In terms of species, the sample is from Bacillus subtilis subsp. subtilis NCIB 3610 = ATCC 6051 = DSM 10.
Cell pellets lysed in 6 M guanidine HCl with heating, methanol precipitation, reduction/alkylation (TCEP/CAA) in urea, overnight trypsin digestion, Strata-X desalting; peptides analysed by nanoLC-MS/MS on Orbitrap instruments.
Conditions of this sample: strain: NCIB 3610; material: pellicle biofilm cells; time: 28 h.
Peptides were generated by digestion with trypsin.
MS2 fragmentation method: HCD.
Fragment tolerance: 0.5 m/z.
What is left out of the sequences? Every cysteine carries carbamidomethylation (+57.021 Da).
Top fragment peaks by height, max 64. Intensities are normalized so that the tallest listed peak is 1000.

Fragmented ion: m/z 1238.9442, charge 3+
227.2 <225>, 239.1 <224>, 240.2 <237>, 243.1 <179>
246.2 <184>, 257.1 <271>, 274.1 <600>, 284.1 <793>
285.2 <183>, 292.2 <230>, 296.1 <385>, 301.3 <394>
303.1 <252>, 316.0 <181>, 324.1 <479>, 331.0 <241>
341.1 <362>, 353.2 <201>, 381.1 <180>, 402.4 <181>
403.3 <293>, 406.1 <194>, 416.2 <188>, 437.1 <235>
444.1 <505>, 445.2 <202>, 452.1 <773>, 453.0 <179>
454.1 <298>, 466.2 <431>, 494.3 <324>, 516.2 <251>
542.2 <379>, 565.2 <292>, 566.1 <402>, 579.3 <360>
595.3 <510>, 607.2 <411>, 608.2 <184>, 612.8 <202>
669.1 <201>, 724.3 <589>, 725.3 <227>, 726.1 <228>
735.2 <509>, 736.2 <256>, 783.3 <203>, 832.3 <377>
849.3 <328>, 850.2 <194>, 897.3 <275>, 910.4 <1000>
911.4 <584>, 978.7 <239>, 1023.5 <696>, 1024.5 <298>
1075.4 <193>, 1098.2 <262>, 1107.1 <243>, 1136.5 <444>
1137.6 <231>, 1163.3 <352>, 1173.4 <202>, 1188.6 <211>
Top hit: GILCYQNPEISDIQQYVQDNLSLLWEEYKR (high, 99%)
Mods: only the fixed ones
Theoretical neutral mass: 3713.8036 Da
Protein: Nicotinate phosphoribosyltransferase (pncB, O32090)
Protein's organism: Bacillus subtilis
Ions assigned: 284.1 (b3) | 303.1 (y2) | 416.2 (a4) | 444.1 (b4) | 445.2 (b4 isotope) | 466.2 (y3) | 595.3 (y4) | 607.2 (b5) | 608.2 (b5 isotope) | 724.3 (y5) | 725.3 (y5 isotope) | 735.2 (b6) | 736.2 (b6 isotope) | 832.3 (b7-NH3) | 849.3 (b7) | 850.2 (b7 isotope) | 910.4 (y6) | 911.4 (y6 isotope) | 978.7 (y15++) | 1023.5 (y7) | 1024.5 (y7 isotope) | 1075.4 (b9) | 1136.5 (y8) | 1137.6 (y8 isotope) | 1163.3 (y18++) | 1188.6 (b10)